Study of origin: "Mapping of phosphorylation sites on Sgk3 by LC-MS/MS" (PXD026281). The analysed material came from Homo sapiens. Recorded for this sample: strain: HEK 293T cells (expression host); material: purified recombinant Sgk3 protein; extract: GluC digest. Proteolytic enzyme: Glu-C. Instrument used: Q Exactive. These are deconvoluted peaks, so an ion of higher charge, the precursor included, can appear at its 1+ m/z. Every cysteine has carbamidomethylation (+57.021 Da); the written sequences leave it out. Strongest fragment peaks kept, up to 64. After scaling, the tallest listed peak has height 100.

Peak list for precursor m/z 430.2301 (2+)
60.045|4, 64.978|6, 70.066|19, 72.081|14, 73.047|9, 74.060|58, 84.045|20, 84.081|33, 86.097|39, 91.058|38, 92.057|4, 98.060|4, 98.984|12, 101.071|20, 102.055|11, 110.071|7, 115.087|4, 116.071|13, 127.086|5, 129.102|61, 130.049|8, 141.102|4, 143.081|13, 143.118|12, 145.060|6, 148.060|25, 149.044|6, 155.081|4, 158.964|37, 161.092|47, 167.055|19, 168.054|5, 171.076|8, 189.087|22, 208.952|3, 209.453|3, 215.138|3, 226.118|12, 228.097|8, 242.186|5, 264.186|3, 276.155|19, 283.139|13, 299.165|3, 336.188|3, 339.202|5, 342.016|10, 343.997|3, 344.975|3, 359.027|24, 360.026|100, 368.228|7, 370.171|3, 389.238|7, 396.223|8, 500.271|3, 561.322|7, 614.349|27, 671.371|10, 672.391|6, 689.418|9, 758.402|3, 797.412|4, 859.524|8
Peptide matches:
1. TSGPQIKE	99%
Mods: none; Calculated mass: 858.4447 Da; Precursor error: +1.1 ppm; Matched intensity: 47%; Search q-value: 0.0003; Protein's organism: Homo sapiens; Precursor neutral mass: 858.446 Da; Order not fixed by the main ion series: P4-Q5
Fragment ions:
60.045|4 <imm. S>, 64.978|6 <?>, 70.066|19 <imm. P>, 72.081|14 <?>, 73.047|9 <?>, 74.060|58 <a(1)+>, 84.045|20 <imm. E-H2O>, 84.081|33 <imm. K-NH3>, 86.097|39 <imm. L/I>, 91.058|38 <?>, 92.057|4 <?>, 98.060|4 <?>, 98.984|12 <?>, 101.071|20 <imm. Q>, 102.055|11 <imm. E>, 110.071|7 <?>, 115.087|4 <?>, 116.071|13 <?>, 127.086|5 <?>, 129.102|61 <?>, 130.049|8 <y(1)-H2O+>, 141.102|4 <?>, 143.081|13 <?>, 143.118|12 <?>, 145.060|6 <?>, 148.060|25 <y(1)+>, 149.044|6 <?>, 155.081|4 <?>, 158.964|37 <?>, 161.092|47 <a(2)+>, 167.055|19 <?>, 168.054|5 <?>, 171.076|8 <b(2)-H2O+>, 189.087|22 <b(2)+>, 208.952|3 <?>, 209.453|3 <?>, 215.138|3 <?>, 226.118|12 <?>, 228.097|8 <b(3)-H2O+>, 242.186|5 <?>, 264.186|3 <?>, 276.155|19 <y(2)+>, 283.139|13 <int. GPQ>, 299.165|3 <y(5)-NH3++>, 336.188|3 <y(6)++>, 339.202|5 <int. PQI>, 342.016|10 <?>, 343.997|3 <?>, 344.975|3 <?>, 359.027|24 <?>, 360.026|100 <?>, 368.228|7 <?>, 370.171|3 <int. SGPQ>, 389.238|7 <y(3)+>, 396.223|8 <int. GPQI>, 500.271|3 <y(4)-NH3+>, 561.322|7 <?>, 614.349|27 <y(5)+>, 671.371|10 <y(6)+>, 672.391|6 <?>, 689.418|9 <?>, 758.402|3 <y(7)+>, 797.412|4 <?>, 859.524|8 <?>